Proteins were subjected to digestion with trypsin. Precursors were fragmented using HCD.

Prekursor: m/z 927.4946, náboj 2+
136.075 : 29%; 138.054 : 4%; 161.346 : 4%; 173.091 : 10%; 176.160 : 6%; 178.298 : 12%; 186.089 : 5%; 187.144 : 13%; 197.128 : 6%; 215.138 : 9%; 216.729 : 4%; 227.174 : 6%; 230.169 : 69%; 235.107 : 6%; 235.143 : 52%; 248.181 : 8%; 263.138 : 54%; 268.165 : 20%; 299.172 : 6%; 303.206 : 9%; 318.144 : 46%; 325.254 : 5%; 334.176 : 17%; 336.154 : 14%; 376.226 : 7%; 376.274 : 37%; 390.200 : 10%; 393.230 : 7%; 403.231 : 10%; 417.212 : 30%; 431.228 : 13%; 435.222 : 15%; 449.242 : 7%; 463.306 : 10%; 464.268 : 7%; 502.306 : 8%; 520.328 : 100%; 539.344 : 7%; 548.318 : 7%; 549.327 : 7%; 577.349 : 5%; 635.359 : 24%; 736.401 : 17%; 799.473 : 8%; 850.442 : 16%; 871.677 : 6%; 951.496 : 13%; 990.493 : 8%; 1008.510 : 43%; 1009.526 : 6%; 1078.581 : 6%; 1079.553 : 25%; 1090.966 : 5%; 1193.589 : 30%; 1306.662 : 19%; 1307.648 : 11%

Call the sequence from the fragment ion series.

Neutral mass 1852.975 Da (precursor m/z 927.4946, 2+).

Take water plus a proton (19.018) as the start and read the y series from the C-terminus:
y1 376.274: +357.256 = K(+229.16)
y2 463.306: +87.032 = S
y3 520.328: +57.022 = G
y4 635.359: +115.031 = D
y5 736.401: +101.042 = T
y6 850.442: +114.041 = N
y7 951.496: +101.054 = T
y8 1008.510: +57.014 = G
y9 1079.553: +71.043 = A
y10 1193.589: +114.036 = N
y11 1306.662: +113.073 = L/I
From: last y ion; to: whole peptide (MH+); difference: 547.32 = a stretch that the mass alone does not identify

b series | from N-terminus | start H+ (1.007):
b2 263.138: +262.131 = a gap that could be V + Y
b3 334.176: +71.038 = A
b4 435.222: +101.046 = T

Given the precursor mass, the b ion at 435.222 and the y ion at 1306.662 break bonds that are 113.11 apart: L/I

So far the sequence reads <262.131>ATLLNAGTNTDGSK[TMT6plex], with masses in place of the unread parts. Leu and Ile weigh the same, so both are written L.

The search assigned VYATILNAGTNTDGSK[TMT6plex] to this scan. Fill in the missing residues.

The gap of 262.131 is VY, calculated 262.132.
Its calculated mass is 1852.973 Da, and the precursor gives 1852.975.

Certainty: 99%
Peak assignments: 376.274 [y_1+], 463.306 [y_2+], 520.328 [y_3+], 635.359 [y_4+], 736.401 [y_5+], 850.442 [y_6+], 951.496 [y_7+], 1008.510 [y_8+], 1079.553 [y_9+], 1193.589 [y_10+], 1306.662 [y_11+], 263.138 [b_2+], 334.176 [b_3+], 435.222 [b_4+], 990.493 [y_8-H2O+], 417.212 [b_4-H2O+], 235.143 [a_2+], 173.091 [int. AT], 187.144 [int. TI-CO], 197.128 [int. TI-H2O], 215.138 [int. TI], 227.174 [int. IL], 235.107 [int. YA], 299.172 [int. LNA], 318.144 [int. YAT-H2O], 336.154 [int. YAT], 136.075 [immonium Y], 230.169 [cleaved tag]